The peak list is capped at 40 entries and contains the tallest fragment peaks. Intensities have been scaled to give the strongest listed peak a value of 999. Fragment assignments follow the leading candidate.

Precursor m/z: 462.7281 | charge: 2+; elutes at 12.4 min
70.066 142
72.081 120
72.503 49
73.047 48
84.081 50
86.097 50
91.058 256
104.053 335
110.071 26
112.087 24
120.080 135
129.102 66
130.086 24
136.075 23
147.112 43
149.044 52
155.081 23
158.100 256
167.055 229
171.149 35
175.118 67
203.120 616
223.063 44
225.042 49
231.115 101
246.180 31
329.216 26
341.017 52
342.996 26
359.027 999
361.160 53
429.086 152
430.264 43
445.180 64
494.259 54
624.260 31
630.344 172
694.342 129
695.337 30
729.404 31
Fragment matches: [(72.081, "immonium V"), (84.081, "immonium K-NH3"), (104.053, "immonium M"), (129.102, "y1-H2O"), (130.086, "y1-NH3"), (147.112, "y1"), (203.120, "a2"), (231.115, "b2"), (246.180, "y2"), (329.216, "y3-CH4SO"), (430.264, "y4-CH4SO"), (494.259, "y4"), (630.344, "y6-CH4SO"), (694.342, "y6")]
Match: MVAETM(+15.99)VK [99%]
Elemental formula: C38H69N9O13S2 | Theoretical neutral mass: 923.4456 Da | Precursor error: -4.3 ppm | Intensity explained: 38% | Backbone bonds with an ion: 4 of 7 | From protein: Penicillin-binding protein activator LpoB (NITMOv2_3177, A0A0K2GF46) | Residues: 50-57 | Protein's organism: Nitrospira moscoviensis | Observed mass: 923.442 Da

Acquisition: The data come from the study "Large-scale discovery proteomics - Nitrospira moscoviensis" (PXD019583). This one is from Nitrospira moscoviensis. Sample details: run type: fraction series; strain: M-1; genome: NZ_CP011801.1; material: cells; medium: NOB mineral salts medium with nitrite; setting: membrane bioreactor, steady state; extract: soluble protein fraction, high pH reversed-phase fractionated; fraction: high pH fraction 3. The digesting enzyme was trypsin. Data were collected on Q Exactive.